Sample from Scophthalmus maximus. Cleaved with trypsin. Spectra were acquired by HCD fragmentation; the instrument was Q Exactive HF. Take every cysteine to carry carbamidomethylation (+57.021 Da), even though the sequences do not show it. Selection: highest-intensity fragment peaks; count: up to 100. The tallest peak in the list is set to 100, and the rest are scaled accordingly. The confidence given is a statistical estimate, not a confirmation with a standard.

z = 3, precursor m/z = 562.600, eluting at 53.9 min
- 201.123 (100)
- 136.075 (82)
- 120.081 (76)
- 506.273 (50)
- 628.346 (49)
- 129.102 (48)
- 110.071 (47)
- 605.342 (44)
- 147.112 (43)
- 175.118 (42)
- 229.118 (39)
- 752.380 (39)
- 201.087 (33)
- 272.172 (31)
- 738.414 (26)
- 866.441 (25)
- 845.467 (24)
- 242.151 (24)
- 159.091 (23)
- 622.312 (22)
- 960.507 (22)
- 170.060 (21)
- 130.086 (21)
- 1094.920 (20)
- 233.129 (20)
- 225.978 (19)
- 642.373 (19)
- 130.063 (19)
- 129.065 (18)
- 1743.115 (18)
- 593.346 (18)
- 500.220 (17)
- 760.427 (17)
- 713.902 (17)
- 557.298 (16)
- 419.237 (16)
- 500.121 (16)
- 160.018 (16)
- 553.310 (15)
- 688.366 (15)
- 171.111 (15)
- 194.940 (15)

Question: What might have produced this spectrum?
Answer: DLAEEYGGVM(ox)VSFPR
Match confidence: very strong
Alternatives: none

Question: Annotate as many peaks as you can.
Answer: F immonium = 120.081 | Y immonium = 136.075 | y1 = 175.118 | int AE = 201.087 | a2 = 201.123 | b2 = 229.118 | y2 = 272.172 | y3 = 419.237 | y4 = 506.273 | y5 = 605.342 | y6 = 752.380

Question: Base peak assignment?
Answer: mz=201.123; ion=a2; description=the first 2 residues (DL), charge 1+, minus CO